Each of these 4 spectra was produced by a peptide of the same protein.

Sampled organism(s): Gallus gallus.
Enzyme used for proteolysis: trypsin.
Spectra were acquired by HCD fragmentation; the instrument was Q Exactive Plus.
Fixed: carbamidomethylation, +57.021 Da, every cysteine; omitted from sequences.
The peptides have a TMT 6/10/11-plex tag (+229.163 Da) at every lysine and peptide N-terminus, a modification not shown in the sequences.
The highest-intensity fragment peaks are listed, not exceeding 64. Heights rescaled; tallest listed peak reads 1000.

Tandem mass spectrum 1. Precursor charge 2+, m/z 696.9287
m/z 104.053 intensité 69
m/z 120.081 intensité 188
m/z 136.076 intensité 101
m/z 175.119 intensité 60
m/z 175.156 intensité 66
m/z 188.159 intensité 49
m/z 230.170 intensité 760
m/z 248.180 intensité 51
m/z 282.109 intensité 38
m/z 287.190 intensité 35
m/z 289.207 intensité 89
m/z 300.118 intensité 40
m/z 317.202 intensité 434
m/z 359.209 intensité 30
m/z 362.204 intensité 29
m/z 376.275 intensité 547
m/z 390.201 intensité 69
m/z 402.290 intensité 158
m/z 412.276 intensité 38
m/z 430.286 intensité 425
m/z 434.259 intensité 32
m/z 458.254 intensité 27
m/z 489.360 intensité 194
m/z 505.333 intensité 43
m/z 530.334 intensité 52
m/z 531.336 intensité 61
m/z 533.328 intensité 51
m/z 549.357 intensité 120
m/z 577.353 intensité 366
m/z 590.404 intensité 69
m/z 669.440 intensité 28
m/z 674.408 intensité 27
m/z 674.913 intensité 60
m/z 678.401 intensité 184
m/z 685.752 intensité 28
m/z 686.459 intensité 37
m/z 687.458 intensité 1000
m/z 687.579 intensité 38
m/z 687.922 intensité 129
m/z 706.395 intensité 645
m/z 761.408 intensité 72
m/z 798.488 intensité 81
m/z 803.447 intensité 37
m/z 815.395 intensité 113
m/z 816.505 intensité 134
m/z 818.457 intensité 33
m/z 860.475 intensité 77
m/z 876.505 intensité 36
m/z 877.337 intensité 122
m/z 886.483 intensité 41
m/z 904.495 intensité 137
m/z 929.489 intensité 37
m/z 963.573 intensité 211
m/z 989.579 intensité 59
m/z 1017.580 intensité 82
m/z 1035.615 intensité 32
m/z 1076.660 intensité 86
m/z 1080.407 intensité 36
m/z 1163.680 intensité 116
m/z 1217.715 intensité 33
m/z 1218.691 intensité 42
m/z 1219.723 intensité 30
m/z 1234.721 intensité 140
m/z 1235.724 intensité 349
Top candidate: SLFEPTIK (confident, 99%)
Marked peaks:
m/z 104.053 intensité 69 <unknown>
m/z 120.081 intensité 188 <imm(F)>
m/z 136.076 intensité 101 <unknown>
m/z 175.119 intensité 60 <unknown>
m/z 175.156 intensité 66 <unknown>
m/z 188.159 intensité 49 <unknown>
m/z 230.170 intensité 760 <whole tag>
m/z 248.180 intensité 51 <unknown>
m/z 282.109 intensité 38 <unknown>
m/z 287.190 intensité 35 <unknown>
m/z 289.207 intensité 89 <a1>
m/z 300.118 intensité 40 <unknown>
m/z 317.202 intensité 434 <b1>
m/z 359.209 intensité 30 <unknown>
m/z 362.204 intensité 29 <unknown>
m/z 376.275 intensité 547 <y1>
m/z 390.201 intensité 69 <internal-LFE>
m/z 402.290 intensité 158 <a2>
m/z 412.276 intensité 38 <b2-H2O>
m/z 430.286 intensité 425 <b2>
m/z 434.259 intensité 32 <unknown>
m/z 458.254 intensité 27 <unknown>
m/z 489.360 intensité 194 <y2>
m/z 505.333 intensité 43 <unknown>
m/z 530.334 intensité 52 <unknown>
m/z 531.336 intensité 61 <unknown>
m/z 533.328 intensité 51 <unknown>
m/z 549.357 intensité 120 <a3>
m/z 577.353 intensité 366 <b3>
m/z 590.404 intensité 69 <y3>
m/z 669.440 intensité 28 <unknown>
m/z 674.408 intensité 27 <unknown>
m/z 674.913 intensité 60 <unknown>
m/z 678.401 intensité 184 <a4>
m/z 685.752 intensité 28 <unknown>
m/z 686.459 intensité 37 <unknown>
m/z 687.458 intensité 1000 <y4>
m/z 687.579 intensité 38 <unknown>
m/z 687.922 intensité 129 <prec-H2O++>
m/z 706.395 intensité 645 <b4>
m/z 761.408 intensité 72 <unknown>
m/z 798.488 intensité 81 <y5-H2O>
m/z 803.447 intensité 37 <b5>
m/z 815.395 intensité 113 <unknown>
m/z 816.505 intensité 134 <y5>
m/z 818.457 intensité 33 <unknown>
m/z 860.475 intensité 77 <unknown>
m/z 876.505 intensité 36 <a6>
m/z 877.337 intensité 122 <unknown>
m/z 886.483 intensité 41 <b6-H2O>
m/z 904.495 intensité 137 <b6>
m/z 929.489 intensité 37 <unknown>
m/z 963.573 intensité 211 <y6>
m/z 989.579 intensité 59 <a7>
m/z 1017.580 intensité 82 <b7>
m/z 1035.615 intensité 32 <unknown>
m/z 1076.660 intensité 86 <y7>
m/z 1080.407 intensité 36 <unknown>
m/z 1163.680 intensité 116 <unknown>
m/z 1217.715 intensité 33 <unknown>
m/z 1218.691 intensité 42 <unknown>
m/z 1219.723 intensité 30 <unknown>
m/z 1234.721 intensité 140 <unknown>
m/z 1235.724 intensité 349 <unknown>

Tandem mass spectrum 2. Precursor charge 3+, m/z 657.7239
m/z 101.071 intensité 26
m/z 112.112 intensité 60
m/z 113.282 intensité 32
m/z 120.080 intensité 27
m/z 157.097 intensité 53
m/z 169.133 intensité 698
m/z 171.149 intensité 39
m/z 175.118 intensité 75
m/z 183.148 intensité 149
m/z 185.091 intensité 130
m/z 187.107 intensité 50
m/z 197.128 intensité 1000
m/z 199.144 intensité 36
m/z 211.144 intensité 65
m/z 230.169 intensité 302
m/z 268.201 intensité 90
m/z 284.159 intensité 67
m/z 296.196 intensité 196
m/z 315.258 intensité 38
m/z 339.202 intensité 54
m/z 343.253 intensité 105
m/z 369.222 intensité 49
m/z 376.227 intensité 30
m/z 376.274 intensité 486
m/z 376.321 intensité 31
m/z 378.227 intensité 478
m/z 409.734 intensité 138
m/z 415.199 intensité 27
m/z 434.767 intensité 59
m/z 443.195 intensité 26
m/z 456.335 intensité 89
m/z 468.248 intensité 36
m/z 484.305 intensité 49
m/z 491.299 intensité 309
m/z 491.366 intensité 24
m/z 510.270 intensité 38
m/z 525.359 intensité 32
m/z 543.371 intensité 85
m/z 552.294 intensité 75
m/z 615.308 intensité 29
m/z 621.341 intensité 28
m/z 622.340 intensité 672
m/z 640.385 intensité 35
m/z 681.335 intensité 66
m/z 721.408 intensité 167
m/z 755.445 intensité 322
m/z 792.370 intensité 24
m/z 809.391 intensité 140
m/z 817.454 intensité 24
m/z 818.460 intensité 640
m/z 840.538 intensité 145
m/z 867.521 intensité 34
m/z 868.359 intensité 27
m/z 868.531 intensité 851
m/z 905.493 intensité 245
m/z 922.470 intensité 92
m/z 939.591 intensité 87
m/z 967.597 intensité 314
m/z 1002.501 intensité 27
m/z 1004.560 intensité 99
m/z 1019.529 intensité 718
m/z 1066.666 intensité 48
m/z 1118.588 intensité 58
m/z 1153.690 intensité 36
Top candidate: LLSDPLVVSPVMDK (confident, 99%)
Marked peaks:
m/z 101.071 intensité 26 <unknown>
m/z 112.112 intensité 60 <unknown>
m/z 113.282 intensité 32 <unknown>
m/z 120.080 intensité 27 <unknown>
m/z 157.097 intensité 53 <internal-SP-CO>
m/z 169.133 intensité 698 <internal-PV-CO>
m/z 171.149 intensité 39 <internal-VV-CO>
m/z 175.118 intensité 75 <unknown>
m/z 183.148 intensité 149 <internal-PL-CO>
m/z 185.091 intensité 130 <internal-SP>
m/z 187.107 intensité 50 <internal-VS>
m/z 197.128 intensité 1000 <internal-PV>
m/z 199.144 intensité 36 <internal-VV>
m/z 211.144 intensité 65 <internal-PL>
m/z 230.169 intensité 302 <whole tag>
m/z 268.201 intensité 90 <unknown>
m/z 284.159 intensité 67 <internal-VSP>
m/z 296.196 intensité 196 <unknown>
m/z 315.258 intensité 38 <a1>
m/z 339.202 intensité 54 <unknown>
m/z 343.253 intensité 105 <b1>
m/z 369.222 intensité 49 <unknown>
m/z 376.227 intensité 30 <unknown>
m/z 376.274 intensité 486 <y1>
m/z 376.321 intensité 31 <unknown>
m/z 378.227 intensité 478 <unknown>
m/z 409.734 intensité 138 <y5++>
m/z 415.199 intensité 27 <internal-SPVM>
m/z 434.767 intensité 59 <unknown>
m/z 443.195 intensité 26 <internal-PVMD>
m/z 456.335 intensité 89 <b2>
m/z 468.248 intensité 36 <unknown>
m/z 484.305 intensité 49 <unknown>
m/z 491.299 intensité 309 <y2>
m/z 491.366 intensité 24 <unknown>
m/z 510.270 intensité 38 <unknown>
m/z 525.359 intensité 32 <b3-H2O>
m/z 543.371 intensité 85 <b3>
m/z 552.294 intensité 75 <unknown>
m/z 615.308 intensité 29 <unknown>
m/z 621.341 intensité 28 <unknown>
m/z 622.340 intensité 672 <y3>
m/z 640.385 intensité 35 <b4-H2O>
m/z 681.335 intensité 66 <unknown>
m/z 721.408 intensité 167 <y4>
m/z 755.445 intensité 322 <b5>
m/z 792.370 intensité 24 <unknown>
m/z 809.391 intensité 140 <unknown>
m/z 817.454 intensité 24 <unknown>
m/z 818.460 intensité 640 <y5>
m/z 840.538 intensité 145 <a6>
m/z 867.521 intensité 34 <unknown>
m/z 868.359 intensité 27 <unknown>
m/z 868.531 intensité 851 <b6>
m/z 905.493 intensité 245 <y6>
m/z 922.470 intensité 92 <unknown>
m/z 939.591 intensité 87 <unknown>
m/z 967.597 intensité 314 <b7>
m/z 1002.501 intensité 27 <unknown>
m/z 1004.560 intensité 99 <y7>
m/z 1019.529 intensité 718 <unknown>
m/z 1066.666 intensité 48 <b8>
m/z 1118.588 intensité 58 <unknown>
m/z 1153.690 intensité 36 <b9>

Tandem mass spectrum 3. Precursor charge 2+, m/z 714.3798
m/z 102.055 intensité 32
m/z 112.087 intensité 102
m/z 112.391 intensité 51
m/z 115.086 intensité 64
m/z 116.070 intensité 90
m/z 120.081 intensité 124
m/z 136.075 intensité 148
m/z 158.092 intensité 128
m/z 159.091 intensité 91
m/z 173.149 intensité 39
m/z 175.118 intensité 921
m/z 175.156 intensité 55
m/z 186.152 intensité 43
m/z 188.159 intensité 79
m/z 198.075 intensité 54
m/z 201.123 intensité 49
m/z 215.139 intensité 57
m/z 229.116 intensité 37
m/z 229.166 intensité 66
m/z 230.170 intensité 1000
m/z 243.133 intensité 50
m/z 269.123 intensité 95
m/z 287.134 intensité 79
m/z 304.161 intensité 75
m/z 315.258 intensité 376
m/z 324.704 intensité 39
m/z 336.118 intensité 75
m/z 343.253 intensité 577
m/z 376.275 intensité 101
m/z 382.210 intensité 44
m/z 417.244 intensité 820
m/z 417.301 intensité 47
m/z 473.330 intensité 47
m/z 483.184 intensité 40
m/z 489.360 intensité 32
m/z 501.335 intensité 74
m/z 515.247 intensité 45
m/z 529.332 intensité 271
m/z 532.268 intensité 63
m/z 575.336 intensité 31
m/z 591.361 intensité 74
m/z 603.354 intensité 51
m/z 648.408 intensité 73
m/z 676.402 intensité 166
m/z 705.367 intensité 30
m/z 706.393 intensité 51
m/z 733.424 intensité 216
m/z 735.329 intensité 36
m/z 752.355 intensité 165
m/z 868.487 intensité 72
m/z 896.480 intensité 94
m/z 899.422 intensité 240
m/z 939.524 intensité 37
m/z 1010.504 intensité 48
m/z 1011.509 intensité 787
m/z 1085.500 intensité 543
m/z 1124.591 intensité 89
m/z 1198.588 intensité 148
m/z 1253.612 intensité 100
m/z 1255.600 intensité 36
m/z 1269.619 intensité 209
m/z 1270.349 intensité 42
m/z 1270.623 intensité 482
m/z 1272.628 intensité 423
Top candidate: LWFGYDLER (confident, 99%)
Marked peaks:
m/z 102.055 intensité 32 <imm(E)>
m/z 112.087 intensité 102 <imm(R-NH3)>
m/z 112.391 intensité 51 <unknown>
m/z 115.086 intensité 64 <unknown>
m/z 116.070 intensité 90 <unknown>
m/z 120.081 intensité 124 <imm(F)>
m/z 136.075 intensité 148 <imm(Y)>
m/z 158.092 intensité 128 <y1-NH3>
m/z 159.091 intensité 91 <imm(W)>
m/z 173.149 intensité 39 <unknown>
m/z 175.118 intensité 921 <y1>
m/z 175.156 intensité 55 <unknown>
m/z 186.152 intensité 43 <unknown>
m/z 188.159 intensité 79 <unknown>
m/z 198.075 intensité 54 <unknown>
m/z 201.123 intensité 49 <internal-DL-CO>
m/z 215.139 intensité 57 <internal-LE-CO>
m/z 229.116 intensité 37 <internal-DL>
m/z 229.166 intensité 66 <unknown>
m/z 230.170 intensité 1000 <whole tag>
m/z 243.133 intensité 50 <internal-LE>
m/z 269.123 intensité 95 <unknown>
m/z 287.134 intensité 79 <y2-NH3>
m/z 304.161 intensité 75 <y2>
m/z 315.258 intensité 376 <a1>
m/z 324.704 intensité 39 <unknown>
m/z 336.118 intensité 75 <internal-GYD>
m/z 343.253 intensité 577 <b1>
m/z 376.275 intensité 101 <unknown>
m/z 382.210 intensité 44 <unknown>
m/z 417.244 intensité 820 <y3>
m/z 417.301 intensité 47 <unknown>
m/z 473.330 intensité 47 <unknown>
m/z 483.184 intensité 40 <internal-FGYD>
m/z 489.360 intensité 32 <unknown>
m/z 501.335 intensité 74 <a2>
m/z 515.247 intensité 45 <y4-NH3>
m/z 529.332 intensité 271 <b2>
m/z 532.268 intensité 63 <y4>
m/z 575.336 intensité 31 <unknown>
m/z 591.361 intensité 74 <unknown>
m/z 603.354 intensité 51 <unknown>
m/z 648.408 intensité 73 <a3>
m/z 676.402 intensité 166 <b3>
m/z 705.367 intensité 30 <prec-H2O++>
m/z 706.393 intensité 51 <unknown>
m/z 733.424 intensité 216 <b4>
m/z 735.329 intensité 36 <y6-NH3>
m/z 752.355 intensité 165 <y6>
m/z 868.487 intensité 72 <a5>
m/z 896.480 intensité 94 <b5>
m/z 899.422 intensité 240 <y7>
m/z 939.524 intensité 37 <unknown>
m/z 1010.504 intensité 48 <unknown>
m/z 1011.509 intensité 787 <b6>
m/z 1085.500 intensité 543 <y8>
m/z 1124.591 intensité 89 <b7>
m/z 1198.588 intensité 148 <unknown>
m/z 1253.612 intensité 100 <unknown>
m/z 1255.600 intensité 36 <unknown>
m/z 1269.619 intensité 209 <unknown>
m/z 1270.349 intensité 42 <unknown>
m/z 1270.623 intensité 482 <unknown>
m/z 1272.628 intensité 423 <unknown>

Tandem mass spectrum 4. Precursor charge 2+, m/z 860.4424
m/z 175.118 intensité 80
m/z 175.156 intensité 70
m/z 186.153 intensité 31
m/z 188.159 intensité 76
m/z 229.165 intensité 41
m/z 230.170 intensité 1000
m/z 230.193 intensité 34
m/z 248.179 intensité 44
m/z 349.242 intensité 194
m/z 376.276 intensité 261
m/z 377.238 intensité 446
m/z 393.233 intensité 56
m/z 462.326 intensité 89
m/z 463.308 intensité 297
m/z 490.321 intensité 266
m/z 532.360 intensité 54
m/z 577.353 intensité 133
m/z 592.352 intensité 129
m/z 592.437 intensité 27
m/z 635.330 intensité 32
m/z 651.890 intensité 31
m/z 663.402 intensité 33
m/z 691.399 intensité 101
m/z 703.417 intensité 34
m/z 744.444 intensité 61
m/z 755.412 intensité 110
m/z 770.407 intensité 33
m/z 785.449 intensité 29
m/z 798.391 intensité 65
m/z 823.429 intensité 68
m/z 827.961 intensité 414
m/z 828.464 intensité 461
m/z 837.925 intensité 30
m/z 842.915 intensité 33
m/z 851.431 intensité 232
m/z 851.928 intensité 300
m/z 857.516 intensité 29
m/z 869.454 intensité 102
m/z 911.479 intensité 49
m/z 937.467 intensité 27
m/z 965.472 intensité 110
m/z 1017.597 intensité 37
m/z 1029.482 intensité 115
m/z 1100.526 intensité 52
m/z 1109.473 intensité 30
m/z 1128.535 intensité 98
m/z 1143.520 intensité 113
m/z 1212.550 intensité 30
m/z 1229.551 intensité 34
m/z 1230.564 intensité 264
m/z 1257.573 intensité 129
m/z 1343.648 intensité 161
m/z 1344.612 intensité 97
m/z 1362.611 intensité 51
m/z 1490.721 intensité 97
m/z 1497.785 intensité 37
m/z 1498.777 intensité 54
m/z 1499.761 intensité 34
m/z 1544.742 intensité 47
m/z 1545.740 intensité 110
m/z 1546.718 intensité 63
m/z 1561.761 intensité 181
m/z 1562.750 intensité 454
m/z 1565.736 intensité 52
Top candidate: FLSNCNYESK (confident, 99%)
Marked peaks:
m/z 175.118 intensité 80 <unknown>
m/z 175.156 intensité 70 <unknown>
m/z 186.153 intensité 31 <unknown>
m/z 188.159 intensité 76 <unknown>
m/z 229.165 intensité 41 <unknown>
m/z 230.170 intensité 1000 <whole tag>
m/z 230.193 intensité 34 <unknown>
m/z 248.179 intensité 44 <unknown>
m/z 349.242 intensité 194 <a1>
m/z 376.276 intensité 261 <y1>
m/z 377.238 intensité 446 <b1>
m/z 393.233 intensité 56 <unknown>
m/z 462.326 intensité 89 <a2>
m/z 463.308 intensité 297 <y2>
m/z 490.321 intensité 266 <b2>
m/z 532.360 intensité 54 <unknown>
m/z 577.353 intensité 133 <b3>
m/z 592.352 intensité 129 <y3>
m/z 592.437 intensité 27 <unknown>
m/z 635.330 intensité 32 <unknown>
m/z 651.890 intensité 31 <unknown>
m/z 663.402 intensité 33 <a4>
m/z 691.399 intensité 101 <b4>
m/z 703.417 intensité 34 <unknown>
m/z 744.444 intensité 61 <unknown>
m/z 755.412 intensité 110 <y4>
m/z 770.407 intensité 33 <unknown>
m/z 785.449 intensité 29 <unknown>
m/z 798.391 intensité 65 <unknown>
m/z 823.429 intensité 68 <a5>
m/z 827.961 intensité 414 <unknown>
m/z 828.464 intensité 461 <unknown>
m/z 837.925 intensité 30 <unknown>
m/z 842.915 intensité 33 <unknown>
m/z 851.431 intensité 232 <b5>
m/z 851.928 intensité 300 <prec-NH3++>
m/z 857.516 intensité 29 <unknown>
m/z 869.454 intensité 102 <y5>
m/z 911.479 intensité 49 <unknown>
m/z 937.467 intensité 27 <unknown>
m/z 965.472 intensité 110 <b6>
m/z 1017.597 intensité 37 <unknown>
m/z 1029.482 intensité 115 <y6>
m/z 1100.526 intensité 52 <unknown>
m/z 1109.473 intensité 30 <unknown>
m/z 1128.535 intensité 98 <b7>
m/z 1143.520 intensité 113 <y7>
m/z 1212.550 intensité 30 <y8-H2O>
m/z 1229.551 intensité 34 <unknown>
m/z 1230.564 intensité 264 <y8>
m/z 1257.573 intensité 129 <b8>
m/z 1343.648 intensité 161 <y9>
m/z 1344.612 intensité 97 <b9>
m/z 1362.611 intensité 51 <unknown>
m/z 1490.721 intensité 97 <unknown>
m/z 1497.785 intensité 37 <unknown>
m/z 1498.777 intensité 54 <unknown>
m/z 1499.761 intensité 34 <unknown>
m/z 1544.742 intensité 47 <unknown>
m/z 1545.740 intensité 110 <unknown>
m/z 1546.718 intensité 63 <unknown>
m/z 1561.761 intensité 181 <unknown>
m/z 1562.750 intensité 454 <unknown>
m/z 1565.736 intensité 52 <unknown>

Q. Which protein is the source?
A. Glutathione hydrolase (GGT5, A0A8V1AD56).

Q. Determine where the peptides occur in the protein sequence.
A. SLFEPTIK (272-279), LLSDPLVVSPVMDK (280-293), FLSNCNYESK (490-499), LWFGYDLER (596-604).

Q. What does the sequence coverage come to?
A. The peptides include 41 of the 674 residues of the protein (6%).